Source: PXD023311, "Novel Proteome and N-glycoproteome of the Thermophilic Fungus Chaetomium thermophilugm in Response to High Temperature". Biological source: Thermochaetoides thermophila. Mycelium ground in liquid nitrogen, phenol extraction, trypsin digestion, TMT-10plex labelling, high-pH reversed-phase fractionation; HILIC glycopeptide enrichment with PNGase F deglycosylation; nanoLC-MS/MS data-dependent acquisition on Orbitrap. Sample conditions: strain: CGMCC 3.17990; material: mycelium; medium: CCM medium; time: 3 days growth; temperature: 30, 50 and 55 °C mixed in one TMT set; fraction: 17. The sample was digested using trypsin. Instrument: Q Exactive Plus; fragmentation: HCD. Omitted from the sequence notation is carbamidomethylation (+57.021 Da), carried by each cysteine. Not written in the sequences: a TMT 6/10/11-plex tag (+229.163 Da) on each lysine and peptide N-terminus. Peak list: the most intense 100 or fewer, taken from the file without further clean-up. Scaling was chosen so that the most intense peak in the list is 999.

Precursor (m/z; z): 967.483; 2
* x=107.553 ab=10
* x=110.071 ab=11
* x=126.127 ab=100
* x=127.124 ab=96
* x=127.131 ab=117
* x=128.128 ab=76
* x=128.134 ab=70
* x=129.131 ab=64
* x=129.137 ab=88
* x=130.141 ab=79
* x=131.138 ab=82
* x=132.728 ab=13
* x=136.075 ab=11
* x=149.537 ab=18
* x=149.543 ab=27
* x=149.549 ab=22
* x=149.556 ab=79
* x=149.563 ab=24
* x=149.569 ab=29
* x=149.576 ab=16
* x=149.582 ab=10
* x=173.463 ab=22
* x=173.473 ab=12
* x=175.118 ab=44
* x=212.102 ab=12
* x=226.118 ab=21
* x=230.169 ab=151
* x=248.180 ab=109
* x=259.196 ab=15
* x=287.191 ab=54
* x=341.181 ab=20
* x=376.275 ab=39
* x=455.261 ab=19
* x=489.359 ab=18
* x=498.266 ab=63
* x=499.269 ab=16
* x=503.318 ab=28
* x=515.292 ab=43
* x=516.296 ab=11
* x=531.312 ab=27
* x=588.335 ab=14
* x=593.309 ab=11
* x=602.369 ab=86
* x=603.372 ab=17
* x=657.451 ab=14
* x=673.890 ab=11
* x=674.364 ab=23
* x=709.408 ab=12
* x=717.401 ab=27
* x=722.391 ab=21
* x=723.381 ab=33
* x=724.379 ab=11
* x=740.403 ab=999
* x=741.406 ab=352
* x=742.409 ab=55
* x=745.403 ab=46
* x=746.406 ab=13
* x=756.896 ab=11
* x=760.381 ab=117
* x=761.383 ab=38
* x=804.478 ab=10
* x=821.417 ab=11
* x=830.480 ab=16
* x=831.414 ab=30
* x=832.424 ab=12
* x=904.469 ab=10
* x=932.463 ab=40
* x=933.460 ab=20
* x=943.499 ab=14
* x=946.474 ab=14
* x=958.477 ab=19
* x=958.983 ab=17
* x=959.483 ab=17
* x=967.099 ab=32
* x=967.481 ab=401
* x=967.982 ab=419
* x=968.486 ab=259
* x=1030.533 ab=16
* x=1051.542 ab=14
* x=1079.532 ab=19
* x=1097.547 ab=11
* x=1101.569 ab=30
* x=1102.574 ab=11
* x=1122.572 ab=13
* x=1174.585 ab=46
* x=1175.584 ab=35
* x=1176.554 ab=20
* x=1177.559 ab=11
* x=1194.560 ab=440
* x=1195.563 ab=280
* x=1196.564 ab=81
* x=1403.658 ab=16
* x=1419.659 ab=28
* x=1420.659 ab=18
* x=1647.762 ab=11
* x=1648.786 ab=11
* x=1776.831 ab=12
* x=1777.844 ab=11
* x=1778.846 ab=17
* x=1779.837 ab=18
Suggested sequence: GPFGGDATFDPQPSGVR (prob. 99%)
Modifications: only the fixed ones
Elemental formula: C83[13C]4H129N22[15N]O27
Calculated monoisotopic mass: 1932.9533 Da
Bond coverage: 10 of 16
From protein: cAMP-dependent protein kinase regulatory subunit (CTHT_0052350, G0SDM9)
Organism: Chaetomium thermophilum
Assignments: 175.118 y1+, 515.292 y5+, 740.403 y7+, 1174.585 y11+, 1403.658 y14+, 1647.762 y16+, 287.191 b1+, 531.312 b3+, 588.335 b4+, 760.381 b6+, 831.414 b7+, 932.463 b8+, 1079.532 b9+, 1194.560 b10+, 1419.659 b12+, 498.266 y5-NH3+, 722.391 y7-H2O+, 723.381 y7-NH3+, 1176.554 b10-H2O+, 259.196 a1+, 503.318 a3+, 904.469 a8+, 1051.542 a9+, 958.477 parent-H2O++, 967.481 parent++, 226.118 int. PQ, 341.181 int. PSGV, 230.169 whole tag, 126.127 reporter, 127.124 reporter, 127.131 reporter, 128.128 reporter, 128.134 reporter, 129.131 reporter, 129.137 reporter, 130.141 reporter, 131.138 reporter, 499.269 y5-NH3+ isotope, 516.296 y5+ isotope, 724.379 y7-NH3+ isotope, 741.406 y7+ isotope, 742.409 y7+ 2nd isotope, 761.383 b6+ isotope, 832.424 b7+ isotope, 933.460 b8+ isotope, 958.983 parent-H2O++ isotope, 959.483 parent-H2O++ 2nd isotope, 967.982 parent++ isotope, 968.486 parent++ 2nd isotope, 1175.584 y11+ isotope, 1177.559 b10-H2O+ isotope, 1195.563 b10+ isotope, 1196.564 b10+ 2nd isotope, 1420.659 b12+ isotope